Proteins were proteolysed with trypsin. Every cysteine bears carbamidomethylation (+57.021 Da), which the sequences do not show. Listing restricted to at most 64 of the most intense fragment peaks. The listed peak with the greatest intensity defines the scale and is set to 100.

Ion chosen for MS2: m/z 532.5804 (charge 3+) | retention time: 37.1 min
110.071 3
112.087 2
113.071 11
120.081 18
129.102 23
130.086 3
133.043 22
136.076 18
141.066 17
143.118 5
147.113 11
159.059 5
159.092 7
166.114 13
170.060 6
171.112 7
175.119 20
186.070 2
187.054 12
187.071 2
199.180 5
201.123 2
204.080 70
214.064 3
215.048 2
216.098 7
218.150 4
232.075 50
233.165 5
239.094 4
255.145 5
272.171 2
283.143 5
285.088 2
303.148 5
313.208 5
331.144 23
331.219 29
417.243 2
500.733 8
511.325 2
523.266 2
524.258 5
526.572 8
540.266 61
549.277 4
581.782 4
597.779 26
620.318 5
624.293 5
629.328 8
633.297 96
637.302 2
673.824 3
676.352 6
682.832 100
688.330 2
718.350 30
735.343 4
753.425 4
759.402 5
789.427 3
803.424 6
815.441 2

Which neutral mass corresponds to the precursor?
From (m/z − 1.00728) × 3 we get 1594.719 Da.

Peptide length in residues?
It has 14 residues.

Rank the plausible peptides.
CAVADSCSVSLDRR
Estimated probability: 99%
Other contenders: nothing close

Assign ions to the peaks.
112.09 -> Imm-R-NH3 | 133.04 -> a1 | 143.12 -> int AV-CO | 166.11 -> y2²⁺ | 171.11 -> int AV | 175.12 -> y1 | 187.07 -> int AD | 201.12 -> int SL | 204.08 -> a2 | 214.06 -> b2-H2O | 232.08 -> b2 | 303.15 -> a3 | 313.21 -> y2-H2O | 331.14 -> b3 | 331.22 -> y2 | 526.57 -> precursor-H2O³⁺ | 540.27 -> y9²⁺ | 597.78 -> y10²⁺ | 624.29 -> y11-H2O²⁺ | 633.30 -> y11²⁺ | 673.82 -> y12-H2O²⁺ | 682.83 -> y12²⁺ | 718.35 -> y13²⁺ | 815.44 -> y7-NH3

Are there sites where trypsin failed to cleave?
Missed sites: 1, after R13.

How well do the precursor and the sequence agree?
Taking 532.5803 as the calculated m/z, the error equals +0.1 ppm.

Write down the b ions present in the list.
b2 and b3.

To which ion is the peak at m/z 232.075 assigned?
The ion observed at m/z 232.075 is b2. It represents the first 2 residues (CA), charge 1+.